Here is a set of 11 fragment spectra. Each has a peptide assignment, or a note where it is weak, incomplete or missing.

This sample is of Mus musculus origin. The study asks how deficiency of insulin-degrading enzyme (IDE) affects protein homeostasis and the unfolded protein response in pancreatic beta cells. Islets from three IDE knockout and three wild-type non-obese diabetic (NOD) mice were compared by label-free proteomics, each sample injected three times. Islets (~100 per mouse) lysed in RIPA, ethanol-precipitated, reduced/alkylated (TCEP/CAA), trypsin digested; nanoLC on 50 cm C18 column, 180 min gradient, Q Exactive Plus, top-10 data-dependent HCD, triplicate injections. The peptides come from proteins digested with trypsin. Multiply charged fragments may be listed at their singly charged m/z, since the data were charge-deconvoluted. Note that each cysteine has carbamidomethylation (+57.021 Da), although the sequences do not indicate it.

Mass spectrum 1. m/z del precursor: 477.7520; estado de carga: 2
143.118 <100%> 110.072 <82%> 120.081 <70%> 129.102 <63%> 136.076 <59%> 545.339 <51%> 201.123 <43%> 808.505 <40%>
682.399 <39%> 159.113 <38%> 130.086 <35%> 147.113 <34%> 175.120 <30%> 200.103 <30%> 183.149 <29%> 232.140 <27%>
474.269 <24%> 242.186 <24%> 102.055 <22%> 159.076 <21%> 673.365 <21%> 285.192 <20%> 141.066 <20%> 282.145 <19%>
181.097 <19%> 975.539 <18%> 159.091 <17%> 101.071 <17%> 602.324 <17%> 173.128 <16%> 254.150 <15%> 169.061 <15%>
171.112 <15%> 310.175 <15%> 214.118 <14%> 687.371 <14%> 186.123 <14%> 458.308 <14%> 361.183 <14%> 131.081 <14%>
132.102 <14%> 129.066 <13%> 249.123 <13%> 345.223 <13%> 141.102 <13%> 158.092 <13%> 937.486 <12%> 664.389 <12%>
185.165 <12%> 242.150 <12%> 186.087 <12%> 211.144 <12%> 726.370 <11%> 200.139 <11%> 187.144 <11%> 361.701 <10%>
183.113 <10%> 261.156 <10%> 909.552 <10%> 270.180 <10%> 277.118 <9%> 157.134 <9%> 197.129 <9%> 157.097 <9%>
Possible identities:
1) [Gln->pyro-Glu]-QAVAQLEGR	strong
Modified residues: cyclisation to pyroglutamate on the N-terminus | Share of listed intensity explained: 15% | Backbone bonds with an ion: 6 of 8 | Taxon: Mus musculus
Ions assigned: {"175.120": "y(1)+", "232.140": "y(2)+", "474.269": "y(4)+", "102.055": "E immonium", "673.365": "y(6)+", "282.145": "b(3)+", "101.071": "Q immonium", "602.324": "y(5)+", "254.150": "a(3)+", "361.183": "y(3)+", "158.092": "y(1)-NH3+"}

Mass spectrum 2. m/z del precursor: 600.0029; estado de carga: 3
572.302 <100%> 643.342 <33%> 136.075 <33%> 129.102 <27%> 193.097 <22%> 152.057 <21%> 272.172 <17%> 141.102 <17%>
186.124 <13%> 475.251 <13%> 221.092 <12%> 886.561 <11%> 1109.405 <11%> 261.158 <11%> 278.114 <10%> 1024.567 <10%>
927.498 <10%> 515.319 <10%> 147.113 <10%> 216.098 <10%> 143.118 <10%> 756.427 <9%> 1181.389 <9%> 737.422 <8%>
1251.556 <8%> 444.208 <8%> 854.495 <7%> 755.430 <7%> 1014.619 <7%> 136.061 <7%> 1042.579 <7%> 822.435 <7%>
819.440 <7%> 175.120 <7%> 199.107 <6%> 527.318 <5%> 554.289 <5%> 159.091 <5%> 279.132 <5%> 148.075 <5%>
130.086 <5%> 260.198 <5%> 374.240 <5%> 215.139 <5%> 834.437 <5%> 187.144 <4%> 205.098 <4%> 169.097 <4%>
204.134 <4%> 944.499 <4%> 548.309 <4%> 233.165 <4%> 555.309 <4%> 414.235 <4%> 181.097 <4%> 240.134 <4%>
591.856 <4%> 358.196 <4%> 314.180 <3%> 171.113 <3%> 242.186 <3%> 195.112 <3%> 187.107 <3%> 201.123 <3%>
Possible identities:
1) VKLESPTVSTLAPPSSGK	strong
Modified residues: none | Share of listed intensity explained: 42% | Backbone bonds with an ion: 8 of 17 | Taxon: Mus musculus
Ions assigned: {"572.302": "y(6)+", "643.342": "y(7)+", "129.102": "y(1)-H2O+", "186.124": "y(2)-H2O+", "475.251": "y(5)+", "1024.567": "b(10)-H2O+", "147.113": "y(1)+", "756.427": "y(8)+", "737.422": "b(7)-H2O+", "854.495": "b(8)+", "755.430": "b(7)+", "1042.579": "b(10)+", "554.289": "y(6)-H2O+", "130.086": "y(1)-NH3+", "204.134": "y(2)+", "944.499": "y(10)+", "187.107": "y(2)-NH3+"}

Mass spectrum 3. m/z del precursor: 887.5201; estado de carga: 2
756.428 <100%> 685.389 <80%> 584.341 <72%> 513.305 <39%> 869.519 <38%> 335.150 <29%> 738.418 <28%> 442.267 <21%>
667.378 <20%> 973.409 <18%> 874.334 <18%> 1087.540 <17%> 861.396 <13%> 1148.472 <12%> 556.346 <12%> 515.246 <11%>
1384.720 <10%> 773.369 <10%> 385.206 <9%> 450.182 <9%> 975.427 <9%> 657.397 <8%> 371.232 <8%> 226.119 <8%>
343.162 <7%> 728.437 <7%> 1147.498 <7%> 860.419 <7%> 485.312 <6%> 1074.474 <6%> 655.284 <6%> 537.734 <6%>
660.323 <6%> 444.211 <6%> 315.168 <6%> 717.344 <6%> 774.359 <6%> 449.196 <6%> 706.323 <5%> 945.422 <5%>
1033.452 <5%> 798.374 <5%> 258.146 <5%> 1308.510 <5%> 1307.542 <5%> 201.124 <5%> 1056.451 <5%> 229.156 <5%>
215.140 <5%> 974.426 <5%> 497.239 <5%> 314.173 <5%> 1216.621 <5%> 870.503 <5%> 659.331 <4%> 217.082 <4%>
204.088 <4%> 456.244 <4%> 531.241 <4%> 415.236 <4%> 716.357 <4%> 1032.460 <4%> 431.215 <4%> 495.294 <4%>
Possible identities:
1) LDNLKAHLKIHSKEK	strong
Modified residues: none | Share of listed intensity explained: 18% | Backbone bonds with an ion: 4 of 14 | Taxon: Mus musculus
Ions assigned: {"584.341": "b(5)+", "869.519": "y(7)+", "556.346": "a(5)+", "343.162": "b(3)+", "315.168": "a(3)+", "258.146": "y(2)-H2O+", "201.124": "a(2)+", "456.244": "b(4)+"}

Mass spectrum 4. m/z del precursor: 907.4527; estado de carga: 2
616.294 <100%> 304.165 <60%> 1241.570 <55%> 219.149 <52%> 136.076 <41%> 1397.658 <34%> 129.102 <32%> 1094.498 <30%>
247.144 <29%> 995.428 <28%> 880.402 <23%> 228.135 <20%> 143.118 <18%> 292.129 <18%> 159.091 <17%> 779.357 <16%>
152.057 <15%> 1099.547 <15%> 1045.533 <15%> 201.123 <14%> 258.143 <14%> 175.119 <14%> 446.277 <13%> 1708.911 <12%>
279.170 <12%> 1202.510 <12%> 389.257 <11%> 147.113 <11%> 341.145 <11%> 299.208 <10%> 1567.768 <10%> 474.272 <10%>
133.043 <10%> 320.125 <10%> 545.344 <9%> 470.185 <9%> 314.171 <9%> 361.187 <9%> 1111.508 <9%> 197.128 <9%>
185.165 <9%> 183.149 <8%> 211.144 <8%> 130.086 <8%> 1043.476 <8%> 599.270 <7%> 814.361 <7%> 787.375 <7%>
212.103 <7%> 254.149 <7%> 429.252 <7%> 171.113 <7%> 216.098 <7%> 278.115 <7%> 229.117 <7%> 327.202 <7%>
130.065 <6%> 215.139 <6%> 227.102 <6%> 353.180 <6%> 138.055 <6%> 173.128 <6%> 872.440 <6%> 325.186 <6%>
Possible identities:
1) FVGLGVFVDTYPNEEK	very strong
Modified residues: none | Share of listed intensity explained: 64% | Backbone bonds with an ion: 11 of 15 | Taxon: Mus musculus
Ions assigned: {"616.294": "y(5)+", "304.165": "b(3)+", "1241.570": "y(10)+", "219.149": "a(2)+", "136.076": "Y immonium", "1397.658": "y(12)+", "129.102": "y(1)-H2O+", "1094.498": "y(9)+", "247.144": "b(2)+", "995.428": "y(8)+", "880.402": "y(7)+", "228.135": "int. GLG", "143.118": "int. GL-CO", "779.357": "y(6)+", "258.143": "y(2)-H2O+", "446.277": "a(5)+", "147.113": "y(1)+", "341.145": "int. PNE", "1567.768": "y(14)+", "474.272": "b(5)+", "470.185": "int. PNEE", "130.086": "y(1)-NH3+", "599.270": "y(5)-NH3+", "212.103": "int. PN", "171.113": "int. GL", "327.202": "int. VGLG"}

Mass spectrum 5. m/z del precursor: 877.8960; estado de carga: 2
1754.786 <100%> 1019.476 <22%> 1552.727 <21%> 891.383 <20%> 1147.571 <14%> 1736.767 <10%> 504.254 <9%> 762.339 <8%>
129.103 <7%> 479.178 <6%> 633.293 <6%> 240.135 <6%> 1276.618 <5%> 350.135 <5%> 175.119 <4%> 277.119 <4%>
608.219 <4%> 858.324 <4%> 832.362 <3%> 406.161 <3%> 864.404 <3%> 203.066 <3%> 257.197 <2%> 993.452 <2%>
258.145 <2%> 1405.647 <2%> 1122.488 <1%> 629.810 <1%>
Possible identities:
1) SDFEEKKEEEGSANR	very strong
Modified residues: none | Share of listed intensity explained: 91% | Backbone bonds with an ion: 10 of 14 | Taxon: Mus musculus
Ions assigned: {"1754.786": "parent+", "1019.476": "y(9)+", "1552.727": "y(13)+", "891.383": "y(8)+", "1147.571": "y(10)+", "504.254": "y(5)+", "762.339": "y(7)+", "479.178": "b(4)+", "633.293": "y(6)+", "240.135": "int. EK-H2O", "1276.618": "y(11)+", "350.135": "b(3)+", "175.119": "y(1)+", "277.119": "int. FE", "608.219": "b(5)+", "406.161": "int. FEE", "864.404": "b(7)+", "203.066": "b(2)+", "257.197": "int. KK", "993.452": "b(8)+", "258.145": "int. EK", "1405.647": "y(12)+", "1122.488": "b(9)+", "629.810": "y(11)-H2O++"}

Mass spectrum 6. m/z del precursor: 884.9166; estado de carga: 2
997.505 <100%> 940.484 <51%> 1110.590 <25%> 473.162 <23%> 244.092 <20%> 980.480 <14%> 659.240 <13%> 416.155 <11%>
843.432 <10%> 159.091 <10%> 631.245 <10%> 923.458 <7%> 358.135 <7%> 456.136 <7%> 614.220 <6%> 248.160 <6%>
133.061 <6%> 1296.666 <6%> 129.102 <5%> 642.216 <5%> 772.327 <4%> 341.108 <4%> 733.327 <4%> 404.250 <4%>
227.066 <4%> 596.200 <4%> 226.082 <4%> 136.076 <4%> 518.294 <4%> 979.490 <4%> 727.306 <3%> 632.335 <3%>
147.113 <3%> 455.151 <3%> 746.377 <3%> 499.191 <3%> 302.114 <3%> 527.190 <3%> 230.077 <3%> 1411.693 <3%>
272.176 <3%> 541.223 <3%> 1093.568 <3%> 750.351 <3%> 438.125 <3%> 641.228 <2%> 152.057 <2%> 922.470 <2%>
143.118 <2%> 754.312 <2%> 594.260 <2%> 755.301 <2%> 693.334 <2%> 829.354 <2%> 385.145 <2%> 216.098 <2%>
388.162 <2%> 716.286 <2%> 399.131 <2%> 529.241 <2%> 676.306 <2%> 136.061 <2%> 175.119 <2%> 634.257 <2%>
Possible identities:
1) DQNDWIGPPNNNGVTK	very strong
Modified residues: none | Share of listed intensity explained: 86% | Backbone bonds with an ion: 13 of 15
Ions assigned: {"997.505": "y(10)+", "940.484": "y(9)+", "1110.590": "y(11)+", "473.162": "b(4)+", "244.092": "b(2)+", "980.480": "y(10)-NH3+", "659.240": "b(5)+", "416.155": "int. NDW", "843.432": "y(8)+", "159.091": "W immonium", "631.245": "a(5)+", "923.458": "y(9)-NH3+", "358.135": "b(3)+", "456.136": "b(4)-NH3+", "248.160": "y(2)+", "1296.666": "y(12)+", "129.102": "y(1)-H2O+", "642.216": "b(5)-NH3+", "772.327": "b(6)+", "341.108": "b(3)-NH3+", "404.250": "y(4)+", "227.066": "b(2)-NH3+", "226.082": "b(2)-H2O+", "518.294": "y(5)+", "979.490": "y(10)-H2O+", "632.335": "y(6)+", "147.113": "y(1)+", "455.151": "b(4)-H2O+", "746.377": "y(7)+", "302.114": "int. DW", "230.077": "int. ND", "1411.693": "y(13)+", "1093.568": "y(11)-NH3+", "641.228": "b(5)-H2O+", "922.470": "y(9)-H2O+", "754.312": "b(6)-H2O+", "594.260": "int. PPNNNG", "755.301": "b(6)-NH3+", "829.354": "b(7)+", "216.098": "a(2)+", "529.241": "int. NDWI"}

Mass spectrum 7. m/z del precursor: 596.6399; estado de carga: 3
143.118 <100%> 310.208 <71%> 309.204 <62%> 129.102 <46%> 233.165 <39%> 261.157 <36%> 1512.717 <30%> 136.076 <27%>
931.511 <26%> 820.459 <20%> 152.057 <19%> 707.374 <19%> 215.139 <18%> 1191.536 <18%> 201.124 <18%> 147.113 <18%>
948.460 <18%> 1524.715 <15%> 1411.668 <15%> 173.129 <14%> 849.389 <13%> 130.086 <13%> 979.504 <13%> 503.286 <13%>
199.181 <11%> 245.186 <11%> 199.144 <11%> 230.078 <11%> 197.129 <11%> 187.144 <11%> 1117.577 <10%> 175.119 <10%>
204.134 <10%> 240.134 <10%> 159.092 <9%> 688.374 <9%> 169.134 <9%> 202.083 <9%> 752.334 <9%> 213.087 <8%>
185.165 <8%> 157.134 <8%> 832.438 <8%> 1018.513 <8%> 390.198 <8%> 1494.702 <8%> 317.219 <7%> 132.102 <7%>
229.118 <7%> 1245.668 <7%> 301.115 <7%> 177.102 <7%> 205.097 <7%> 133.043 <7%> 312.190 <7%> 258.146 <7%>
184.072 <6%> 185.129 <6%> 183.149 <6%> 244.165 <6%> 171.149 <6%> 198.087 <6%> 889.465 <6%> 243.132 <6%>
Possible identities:
1) NDALEKVEDDTLQGLK	strong
Modified residues: none | Share of listed intensity explained: 14% | Backbone bonds with an ion: 8 of 15 | Taxon: Mus musculus
Ions assigned: {"129.102": "y(1)-H2O+", "147.113": "y(1)+", "130.086": "y(1)-NH3+", "230.078": "b(2)+", "1117.577": "y(10)+", "202.083": "a(2)+", "1018.513": "y(9)+", "317.219": "y(3)+", "1245.668": "y(11)+", "301.115": "b(3)+", "889.465": "y(8)+"}

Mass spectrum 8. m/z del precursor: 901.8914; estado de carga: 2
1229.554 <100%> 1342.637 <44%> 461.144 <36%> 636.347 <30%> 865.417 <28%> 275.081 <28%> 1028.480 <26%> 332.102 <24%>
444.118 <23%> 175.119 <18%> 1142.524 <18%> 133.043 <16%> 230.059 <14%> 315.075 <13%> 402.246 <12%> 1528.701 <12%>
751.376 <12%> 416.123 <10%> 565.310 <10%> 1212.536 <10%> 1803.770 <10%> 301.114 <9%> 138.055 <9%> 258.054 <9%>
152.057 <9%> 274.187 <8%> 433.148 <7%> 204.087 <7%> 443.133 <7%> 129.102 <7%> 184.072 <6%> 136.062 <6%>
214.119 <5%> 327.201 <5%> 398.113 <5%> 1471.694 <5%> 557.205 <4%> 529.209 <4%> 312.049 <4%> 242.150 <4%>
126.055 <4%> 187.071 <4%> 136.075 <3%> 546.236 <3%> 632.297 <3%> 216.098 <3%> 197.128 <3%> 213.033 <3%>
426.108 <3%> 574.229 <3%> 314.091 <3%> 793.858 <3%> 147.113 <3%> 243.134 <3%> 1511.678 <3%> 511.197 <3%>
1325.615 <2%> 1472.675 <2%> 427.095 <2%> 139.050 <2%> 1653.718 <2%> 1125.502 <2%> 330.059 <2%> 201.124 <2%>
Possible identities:
1) CNGEISNYNDAYQVR	very strong
Modified residues: only the fixed ones | Share of listed intensity explained: 78% | Backbone bonds with an ion: 13 of 14 | Taxon: Mus musculus
Ions assigned: {"1229.554": "y(10)+", "1342.637": "y(11)+", "461.144": "b(4)+", "636.347": "y(5)+", "865.417": "y(7)+", "275.081": "b(2)+", "1028.480": "y(8)+", "332.102": "b(3)+", "444.118": "b(4)-NH3+", "175.119": "y(1)+", "1142.524": "y(9)+", "133.043": "a(1)+", "315.075": "b(3)-NH3+", "402.246": "y(3)+", "1528.701": "y(13)+", "751.376": "y(6)+", "565.310": "y(4)+", "1212.536": "y(10)-NH3+", "301.114": "int. NGE", "258.054": "b(2)-NH3+", "274.187": "y(2)+", "433.148": "a(4)+", "443.133": "b(4)-H2O+", "557.205": "b(5)-NH3+", "187.071": "int. GE", "136.075": "Y immonium", "546.236": "a(5)+", "574.229": "b(5)+", "314.091": "b(3)-H2O+", "243.134": "int. EI", "1511.678": "y(13)-NH3+", "1325.615": "y(11)-NH3+", "1125.502": "y(9)-NH3+", "201.124": "int. IS"}

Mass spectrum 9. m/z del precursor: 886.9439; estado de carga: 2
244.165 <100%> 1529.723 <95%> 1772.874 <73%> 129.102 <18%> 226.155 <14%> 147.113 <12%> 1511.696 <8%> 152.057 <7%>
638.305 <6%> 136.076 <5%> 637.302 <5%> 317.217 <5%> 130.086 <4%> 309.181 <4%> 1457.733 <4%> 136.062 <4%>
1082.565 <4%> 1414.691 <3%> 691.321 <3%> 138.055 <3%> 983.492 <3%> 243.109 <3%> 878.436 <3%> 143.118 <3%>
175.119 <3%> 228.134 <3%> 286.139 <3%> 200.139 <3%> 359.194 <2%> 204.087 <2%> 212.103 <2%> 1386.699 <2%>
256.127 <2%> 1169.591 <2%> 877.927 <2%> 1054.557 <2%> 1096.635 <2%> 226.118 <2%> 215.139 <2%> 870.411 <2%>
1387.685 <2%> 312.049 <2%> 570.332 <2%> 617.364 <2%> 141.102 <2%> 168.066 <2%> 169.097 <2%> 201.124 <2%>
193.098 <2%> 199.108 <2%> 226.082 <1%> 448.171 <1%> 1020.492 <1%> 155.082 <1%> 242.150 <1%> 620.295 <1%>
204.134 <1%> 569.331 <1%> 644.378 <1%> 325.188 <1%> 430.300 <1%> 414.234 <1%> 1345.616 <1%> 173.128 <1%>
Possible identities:
1) RFSFSGSTLVSSSADPK	strong
Modified residues: none | Share of listed intensity explained: 77% | Backbone bonds with an ion: 7 of 16 | Taxon: Mus musculus
Ions assigned: {"244.165": "y(2)+", "1529.723": "b(15)+", "1772.874": "parent+", "129.102": "y(1)-H2O+", "226.155": "y(2)-H2O+", "147.113": "y(1)+", "1511.696": "b(15)-H2O+", "130.086": "y(1)-NH3+", "1082.565": "b(10)+", "1414.691": "b(14)+", "691.321": "y(7)+", "983.492": "b(9)+", "878.436": "parent-NH3++", "359.194": "y(3)+", "1386.699": "a(14)+", "1169.591": "b(11)+", "877.927": "parent-H2O++", "215.139": "int. TL", "870.411": "b(8)+", "620.295": "b(12)-NH3++"}

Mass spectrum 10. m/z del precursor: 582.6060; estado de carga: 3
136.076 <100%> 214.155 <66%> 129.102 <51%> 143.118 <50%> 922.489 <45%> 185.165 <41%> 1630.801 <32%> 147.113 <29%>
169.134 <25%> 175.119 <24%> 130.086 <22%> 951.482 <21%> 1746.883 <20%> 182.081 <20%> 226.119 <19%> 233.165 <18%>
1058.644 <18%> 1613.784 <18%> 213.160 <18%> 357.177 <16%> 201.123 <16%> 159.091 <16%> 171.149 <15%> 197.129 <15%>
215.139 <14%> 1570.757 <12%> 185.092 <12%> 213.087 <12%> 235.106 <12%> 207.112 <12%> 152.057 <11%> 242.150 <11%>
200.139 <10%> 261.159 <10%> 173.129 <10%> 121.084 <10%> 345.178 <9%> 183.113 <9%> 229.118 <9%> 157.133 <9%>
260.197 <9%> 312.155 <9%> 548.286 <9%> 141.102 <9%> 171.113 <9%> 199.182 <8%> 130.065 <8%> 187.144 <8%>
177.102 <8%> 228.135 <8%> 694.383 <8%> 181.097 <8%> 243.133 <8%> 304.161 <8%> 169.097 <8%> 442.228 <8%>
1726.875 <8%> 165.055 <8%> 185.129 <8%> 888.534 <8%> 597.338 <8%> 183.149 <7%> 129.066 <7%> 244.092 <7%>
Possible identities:
1) VVENLQDDFDFNYK	weak
Ions assigned: {"136.076": "Y immonium", "129.102": "y(1)-H2O+", "147.113": "y(1)+", "130.086": "y(1)-NH3+", "171.149": "a(2)+", "442.228": "b(4)+"}

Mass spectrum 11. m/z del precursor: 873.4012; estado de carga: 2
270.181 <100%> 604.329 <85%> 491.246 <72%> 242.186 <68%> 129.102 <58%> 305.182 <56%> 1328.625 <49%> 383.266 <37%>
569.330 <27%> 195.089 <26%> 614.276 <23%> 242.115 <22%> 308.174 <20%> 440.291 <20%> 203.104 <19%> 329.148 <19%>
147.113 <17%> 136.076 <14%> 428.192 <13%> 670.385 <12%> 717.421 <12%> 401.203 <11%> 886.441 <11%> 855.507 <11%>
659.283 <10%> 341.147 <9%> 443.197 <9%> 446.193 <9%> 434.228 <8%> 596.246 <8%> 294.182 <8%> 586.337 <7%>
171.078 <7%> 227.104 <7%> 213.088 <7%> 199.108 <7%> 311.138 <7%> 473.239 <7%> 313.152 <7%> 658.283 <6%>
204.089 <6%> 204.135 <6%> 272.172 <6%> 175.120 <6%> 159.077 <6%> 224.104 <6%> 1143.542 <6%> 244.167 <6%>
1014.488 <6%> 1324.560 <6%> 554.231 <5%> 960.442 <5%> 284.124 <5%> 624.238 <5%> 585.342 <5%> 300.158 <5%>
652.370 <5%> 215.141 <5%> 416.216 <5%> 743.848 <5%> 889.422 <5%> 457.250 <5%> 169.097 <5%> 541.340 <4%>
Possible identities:
1) ASTSAGGAEQADDKYFK	very strong
Modified residues: none | Share of listed intensity explained: 22% | Backbone bonds with an ion: 10 of 16 | Taxon: Mus musculus
Ions assigned: {"129.102": "y(1)-H2O+", "1328.625": "y(12)+", "242.115": "b(3)-H2O+", "329.148": "b(4)-H2O+", "147.113": "y(1)+", "136.076": "Y immonium", "886.441": "y(7)+", "294.182": "y(2)+", "159.077": "b(2)+", "1143.542": "y(9)+", "1014.488": "y(8)+", "585.342": "y(4)+", "743.848": "y(14)++", "457.250": "y(3)+"}